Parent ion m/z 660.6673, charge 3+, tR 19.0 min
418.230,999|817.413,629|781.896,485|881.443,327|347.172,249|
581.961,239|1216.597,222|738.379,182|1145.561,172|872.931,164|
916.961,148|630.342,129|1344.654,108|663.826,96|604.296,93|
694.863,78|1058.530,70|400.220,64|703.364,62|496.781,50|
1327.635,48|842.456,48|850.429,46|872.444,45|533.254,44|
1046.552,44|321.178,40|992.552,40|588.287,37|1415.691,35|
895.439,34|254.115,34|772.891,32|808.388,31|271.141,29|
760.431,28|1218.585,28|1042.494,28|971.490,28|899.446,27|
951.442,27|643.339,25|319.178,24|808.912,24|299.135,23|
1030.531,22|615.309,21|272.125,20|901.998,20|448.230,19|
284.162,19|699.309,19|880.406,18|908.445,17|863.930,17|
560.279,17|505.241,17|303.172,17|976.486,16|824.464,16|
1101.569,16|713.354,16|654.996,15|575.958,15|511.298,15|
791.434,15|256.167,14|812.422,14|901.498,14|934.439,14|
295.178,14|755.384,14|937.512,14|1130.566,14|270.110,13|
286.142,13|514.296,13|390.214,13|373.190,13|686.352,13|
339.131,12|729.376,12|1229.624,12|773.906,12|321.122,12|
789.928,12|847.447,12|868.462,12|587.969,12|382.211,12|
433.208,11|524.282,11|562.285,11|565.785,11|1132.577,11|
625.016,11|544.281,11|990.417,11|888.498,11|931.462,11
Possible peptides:
1. FAQASSEGRPVFVADPSSK	0.99
PTMs: none
Protein: Cell division protein PomZ (pomZ, Q1DEM0)
What each peak is: 321.178 -> y3; 418.230 -> y4; 533.254 -> y5; 604.296 -> y6; 703.364 -> y7; 850.429 -> y8; 1046.552 -> y10; 630.342 -> y12(2+); 694.863 -> y13(2+); 738.379 -> y14(2+); 817.413 -> y16(2+); 881.443 -> y17(2+); 916.961 -> y18(2+); 347.172 -> b3; 505.241 -> b5; 934.439 -> b9; 1130.566 -> b11; 565.785 -> b11(2+); 400.220 -> y4-H2O; 686.352 -> y13-NH3(2+); 729.376 -> y14-H2O(2+); 872.444 -> y17-H2O(2+); 872.931 -> y17-NH3(2+); 908.445 -> b18-H2O(2+); 319.178 -> a3; 654.996 -> p-NH3(3+); 254.115 -> int(PSS-H2O); 271.141 -> int(AQA); 272.125 -> int(PSS); 286.142 -> int(VAD); 433.208 -> int(FVAD)

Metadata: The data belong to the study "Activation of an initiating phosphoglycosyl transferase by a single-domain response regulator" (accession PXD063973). Source organism: Myxococcus xanthus DK 1622. Proteins were digested with trypsin. Instrument = Orbitrap Exploris 480; fragmentation = HCD.